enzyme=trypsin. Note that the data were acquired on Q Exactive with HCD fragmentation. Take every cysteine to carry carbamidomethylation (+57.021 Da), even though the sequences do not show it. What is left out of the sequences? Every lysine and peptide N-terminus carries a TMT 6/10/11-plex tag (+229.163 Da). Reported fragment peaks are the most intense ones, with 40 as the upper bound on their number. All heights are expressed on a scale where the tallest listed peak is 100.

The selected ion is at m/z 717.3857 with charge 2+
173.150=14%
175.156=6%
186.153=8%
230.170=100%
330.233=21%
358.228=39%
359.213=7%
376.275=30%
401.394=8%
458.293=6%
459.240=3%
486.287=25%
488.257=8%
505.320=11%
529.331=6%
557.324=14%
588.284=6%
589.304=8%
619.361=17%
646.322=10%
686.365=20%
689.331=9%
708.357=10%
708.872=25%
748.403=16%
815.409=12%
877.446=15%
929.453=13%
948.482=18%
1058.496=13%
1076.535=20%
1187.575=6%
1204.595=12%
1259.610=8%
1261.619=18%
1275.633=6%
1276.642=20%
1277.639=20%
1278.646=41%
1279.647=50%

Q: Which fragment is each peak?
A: 230.170 cleaved tag, 330.233 a1, 358.228 b1, 376.275 y1, 458.293 a2, 486.287 b2, 505.320 y2, 529.331 a3, 557.324 b3, 619.361 y3, 686.365 b4, 708.872 precursor-17^2, 748.403 y4, 815.409 b5, 877.446 y5, 929.453 b6, 948.482 y6, 1058.496 b7, 1076.535 y7

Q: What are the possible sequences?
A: QQAEENEK (confidence 99%)